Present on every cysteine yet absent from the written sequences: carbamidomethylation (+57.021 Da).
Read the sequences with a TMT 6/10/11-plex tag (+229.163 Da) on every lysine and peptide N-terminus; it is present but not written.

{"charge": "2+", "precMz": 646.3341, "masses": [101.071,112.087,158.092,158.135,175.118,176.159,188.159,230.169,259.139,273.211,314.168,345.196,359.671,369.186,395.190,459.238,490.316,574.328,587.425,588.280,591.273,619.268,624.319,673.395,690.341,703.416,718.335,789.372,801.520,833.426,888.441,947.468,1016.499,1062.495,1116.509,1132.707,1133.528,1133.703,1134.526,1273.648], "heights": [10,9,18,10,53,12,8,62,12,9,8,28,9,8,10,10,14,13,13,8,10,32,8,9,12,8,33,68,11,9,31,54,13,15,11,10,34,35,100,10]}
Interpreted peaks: y1 +R 175.118, y5 574.328, y6 +V 673.395, y7 +C 833.426, y8 +N 947.468, b1 +D 345.196, b2 +N 459.238, b3 +C 619.268, b4 +V 718.335, b5 +A 789.372, b6 +V 888.441, b7 +Q 1016.499, y1-NH3 158.092, y2-NH3 259.139, a3 591.273, a4 690.341, imm. Q 101.071, imm. R-NH3 112.087, intact tag 230.169
Best match: DNCVAVQTR (very strong)
PTMs: only the fixed ones
Chemical formula: C49[13C]4H91N16[15N]O18S
Error: -1.3 ppm
Bonds covered: 8 of 8
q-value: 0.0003
From protein: Macrophage mannose receptor 1-like (NEMVEDRAFT_v1g196785, A7RGD7)
Location: 1886-1894
Species: Nematostella vectensis
Residues whose order the peaks leave open: none

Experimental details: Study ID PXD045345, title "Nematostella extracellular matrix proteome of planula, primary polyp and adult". The sample is from Nematostella vectensis. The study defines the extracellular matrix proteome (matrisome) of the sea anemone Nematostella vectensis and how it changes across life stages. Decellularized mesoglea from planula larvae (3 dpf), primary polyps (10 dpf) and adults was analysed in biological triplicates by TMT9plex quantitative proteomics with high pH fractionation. Sample details: material: decellularized mesoglea (extracellular matrix). Protein cleavage by trypsin. The data come from Q Exactive.